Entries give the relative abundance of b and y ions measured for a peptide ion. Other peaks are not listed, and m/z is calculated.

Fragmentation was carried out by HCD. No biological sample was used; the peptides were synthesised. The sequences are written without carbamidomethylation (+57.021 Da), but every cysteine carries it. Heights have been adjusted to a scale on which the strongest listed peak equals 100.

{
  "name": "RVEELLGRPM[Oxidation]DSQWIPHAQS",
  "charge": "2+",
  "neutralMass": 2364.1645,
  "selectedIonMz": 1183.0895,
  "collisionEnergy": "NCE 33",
  "mz": [539.257, 1053.511, 385.219, 514.262, 953.553, 1130.568, 442.204],
  "rel_int": [100, 28, 20, 19, 14, 9, 8],
  "label": ["y5", "y9", "b3", "b4", "b8", "b19++", "y4"]
}

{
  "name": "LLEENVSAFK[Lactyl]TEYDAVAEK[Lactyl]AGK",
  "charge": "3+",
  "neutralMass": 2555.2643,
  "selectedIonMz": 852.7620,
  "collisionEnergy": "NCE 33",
  "mz": [675.367, 960.500, 147.113, 845.473, 1123.563, 475.287, 204.134, 774.436, 275.171, 604.330, 1353.653, 227.175, 1203.626, 698.372, 1252.606, 1003.509, 886.441, 599.304, 356.218],
  "rel_int": [100, 63, 54, 54, 53, 44, 37, 37, 34, 27, 27, 27, 23, 18, 16, 12, 12, 10, 8],
  "label": ["y6", "y9", "y1", "y8", "y10", "y4", "y2", "y7", "y3", "y5", "y12", "b2", "b10", "b6", "y11", "b9", "y15++", "b5", "b3"]
}

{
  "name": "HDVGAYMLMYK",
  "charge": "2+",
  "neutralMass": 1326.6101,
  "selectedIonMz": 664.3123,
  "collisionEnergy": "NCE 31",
  "mz": [253.093, 310.176, 147.113, 887.408, 441.217, 774.324, 1075.531, 1190.558, 554.301, 352.162, 976.463, 643.283, 1018.448, 480.220, 685.341, 409.183, 387.666, 848.404, 1181.512, 919.442, 322.145, 538.269],
  "rel_int": [100, 50, 40, 34, 27, 25, 23, 23, 19, 17, 17, 16, 16, 13, 9, 8, 5, 4, 3, 2, 1, 1],
  "label": ["b2", "y2", "y1", "b8", "y3", "b7", "y9", "y10", "y4", "b3", "y8", "b6", "b9", "b5", "y5", "b4", "b7++", "y6", "b10", "y7", "b6++", "y9++"]
}

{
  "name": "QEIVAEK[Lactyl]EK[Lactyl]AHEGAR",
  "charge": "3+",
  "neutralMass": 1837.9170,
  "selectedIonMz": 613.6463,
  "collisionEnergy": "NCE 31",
  "mz": [685.339, 175.119, 585.299, 569.279, 640.316, 734.873, 432.220, 258.108, 303.178, 371.193, 969.475, 649.820, 285.143, 420.720, 791.415, 840.432, 670.341, 1169.591, 320.662, 600.311, 999.499, 246.156],
  "rel_int": [100, 78, 61, 58, 53, 46, 33, 31, 31, 26, 22, 19, 18, 14, 11, 10, 6, 4, 4, 4, 2, 2],
  "label": ["y11++", "y1", "y9++", "y5", "y6", "y12++", "y4", "b2", "y3", "b3", "y8", "y10++", "y5++", "y7++", "y13++", "y7", "b6", "y9", "y6++", "b9++", "b8", "y2"]
}

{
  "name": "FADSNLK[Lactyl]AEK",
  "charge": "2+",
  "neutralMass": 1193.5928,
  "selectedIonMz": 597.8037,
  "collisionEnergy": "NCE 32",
  "mz": [976.495, 219.113, 1047.532, 547.309, 147.113, 861.468, 347.193, 334.140, 774.436, 660.393, 276.155, 648.299, 919.452, 524.751, 535.215, 488.751],
  "rel_int": [100, 65, 48, 40, 34, 28, 26, 19, 18, 18, 12, 5, 3, 2, 1, 1],
  "label": ["y8", "b2", "y9", "y4", "y1", "y7", "y3", "b3", "y6", "y5", "y2", "b6", "b8", "b9++", "b5", "y8++"]
}

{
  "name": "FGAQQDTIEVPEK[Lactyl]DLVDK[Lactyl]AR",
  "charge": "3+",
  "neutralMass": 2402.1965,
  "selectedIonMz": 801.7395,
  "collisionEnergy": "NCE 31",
  "mz": [657.849, 888.479, 1314.690, 561.299, 660.367, 446.272, 773.452, 1088.595, 175.119, 990.453, 246.156, 748.326, 861.410, 1217.637, 647.278, 404.193, 532.251, 707.383, 205.097, 276.134, 609.322, 544.801, 979.473, 1413.758, 1542.801, 1315.616, 872.425, 330.687, 1630.760, 1079.531, 1115.050, 1000.513, 1957.939, 828.446, 1186.574],
  "rel_int": [100, 52, 48, 46, 40, 33, 27, 26, 26, 20, 15, 14, 12, 11, 10, 9, 8, 7, 5, 3, 2, 2, 1, 1, 1, 1, 1, 1, 1, 1, 1, 1, 1, 1, 1],
  "label": ["y10++", "y7", "y10", "y4", "y5", "y3", "y6", "y8", "y1", "b9", "y2", "b7", "b8", "y9", "b6", "b4", "b5", "y11++", "b2", "b3", "y9++", "y8++", "b17++", "y11", "y12", "b12", "b15++", "y5++", "b14", "b18++", "b19++", "y16++", "b17", "y13++", "b11"]
}

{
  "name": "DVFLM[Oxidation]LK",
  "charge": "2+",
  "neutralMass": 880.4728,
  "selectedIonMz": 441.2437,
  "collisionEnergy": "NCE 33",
  "mz": [667.385, 520.316, 407.232, 215.103, 260.197, 147.113, 334.196, 362.171],
  "rel_int": [100, 61, 59, 38, 31, 22, 5, 4],
  "label": ["y5", "y4", "y3", "b2", "y2", "y1", "y5++", "b3"]
}